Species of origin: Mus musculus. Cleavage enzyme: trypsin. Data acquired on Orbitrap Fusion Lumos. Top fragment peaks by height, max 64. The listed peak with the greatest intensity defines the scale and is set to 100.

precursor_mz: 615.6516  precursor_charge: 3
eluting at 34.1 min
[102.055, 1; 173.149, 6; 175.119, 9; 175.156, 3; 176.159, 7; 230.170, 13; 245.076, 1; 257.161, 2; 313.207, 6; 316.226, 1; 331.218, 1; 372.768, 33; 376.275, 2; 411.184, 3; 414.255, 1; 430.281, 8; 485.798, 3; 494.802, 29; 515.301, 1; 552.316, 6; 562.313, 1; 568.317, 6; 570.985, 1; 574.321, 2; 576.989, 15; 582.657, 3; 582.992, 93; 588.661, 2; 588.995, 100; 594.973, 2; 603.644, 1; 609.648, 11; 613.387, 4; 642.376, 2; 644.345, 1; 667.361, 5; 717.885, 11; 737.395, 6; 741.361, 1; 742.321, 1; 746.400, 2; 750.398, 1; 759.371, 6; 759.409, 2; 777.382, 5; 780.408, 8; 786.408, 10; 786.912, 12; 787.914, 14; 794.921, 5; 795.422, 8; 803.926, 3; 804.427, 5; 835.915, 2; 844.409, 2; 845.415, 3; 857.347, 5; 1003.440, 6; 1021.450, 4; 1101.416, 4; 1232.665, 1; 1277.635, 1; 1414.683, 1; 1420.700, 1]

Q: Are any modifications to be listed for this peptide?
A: Yes, a TMT 6/10/11-plex tag on the N-terminus, phosphorylation on T1 and a TMT 6/10/11-plex tag on K9.

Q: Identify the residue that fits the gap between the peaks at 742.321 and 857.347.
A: The separation is 115.026, consistent with aspartate (D) at residue mass 115.027.

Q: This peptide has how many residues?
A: Peptide length = 11 residues.

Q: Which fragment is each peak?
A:
ion	m/z
y1 +R	175.119
y3^2 +K[TMT6plex]V	316.226
y4^2 +L	372.768
y5^2 +D	430.281
y6^2 +E	494.802
y7^2 +D	552.316
y8 +E	1232.665
y9^2 +T	667.361
y10^2 +T	717.885
b1 +[TMT6plex]-T[Phospho]	411.184
b4 +TTE	742.321
b5 +D	857.347
b7 +ED	1101.416
b10^2 +LK[TMT6plex]V	835.915
y2-NH3	257.161
y6-H2O^2	485.798
b2-H3PO4	414.255
b3-H3PO4	515.301
b4-H3PO4	644.345
b5-H3PO4	759.371
b7-H3PO4	1003.440
b9-H3PO4^2	737.395
b9-H2O^2	777.382
precursor-H3PO4^3	582.992
precursor-H2O^3	609.648
int. ED	245.076
immonium E	102.055
intact tag	230.170

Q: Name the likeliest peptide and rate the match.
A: {"[TMT6plex]-T[Phospho]TTEDEDLK[TMT6plex]VR": "90%", "[TMT6plex]-TT[Phospho]TEDEDLK[TMT6plex]VR": "10%"}

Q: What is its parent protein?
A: Calcium/calmodulin-dependent protein kinase type II subunit gamma (Camk2g, Q923T9), residues 387 to 397.

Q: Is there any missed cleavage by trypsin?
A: It contains 1, located after K9.